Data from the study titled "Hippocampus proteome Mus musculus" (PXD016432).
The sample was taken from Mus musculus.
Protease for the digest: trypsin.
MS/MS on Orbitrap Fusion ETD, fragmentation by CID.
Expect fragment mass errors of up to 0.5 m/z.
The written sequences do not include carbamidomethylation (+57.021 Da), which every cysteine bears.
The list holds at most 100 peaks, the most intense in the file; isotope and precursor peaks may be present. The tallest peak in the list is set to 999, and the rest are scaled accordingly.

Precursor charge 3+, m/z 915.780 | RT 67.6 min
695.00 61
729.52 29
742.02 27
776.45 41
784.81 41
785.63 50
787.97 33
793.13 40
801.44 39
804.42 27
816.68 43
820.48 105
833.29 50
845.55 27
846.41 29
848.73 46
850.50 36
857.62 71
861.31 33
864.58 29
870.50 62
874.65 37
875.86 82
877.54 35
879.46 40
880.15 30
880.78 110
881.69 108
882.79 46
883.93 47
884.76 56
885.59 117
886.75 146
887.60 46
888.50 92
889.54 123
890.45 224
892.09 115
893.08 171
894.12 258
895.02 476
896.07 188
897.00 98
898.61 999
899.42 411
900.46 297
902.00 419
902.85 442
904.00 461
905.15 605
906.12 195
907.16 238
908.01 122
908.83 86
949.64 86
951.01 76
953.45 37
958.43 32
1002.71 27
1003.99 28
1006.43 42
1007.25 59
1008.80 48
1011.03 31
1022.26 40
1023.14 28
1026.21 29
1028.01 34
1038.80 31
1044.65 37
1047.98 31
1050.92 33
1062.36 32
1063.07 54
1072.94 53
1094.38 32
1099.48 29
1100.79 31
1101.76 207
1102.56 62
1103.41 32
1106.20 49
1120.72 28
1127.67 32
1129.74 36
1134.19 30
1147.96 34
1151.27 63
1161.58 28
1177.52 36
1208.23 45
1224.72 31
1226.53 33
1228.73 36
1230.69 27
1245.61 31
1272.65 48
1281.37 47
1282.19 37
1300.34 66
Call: (+43.01)-DATNVGDEGGFAPNILENSEALELVK [low]
Matched peaks: 801.44 (y7); 820.48 (y15^2+); 888.50 (y8); 894.12 (y16^2+); 1101.76 (y21^2+); 1177.52 (b12)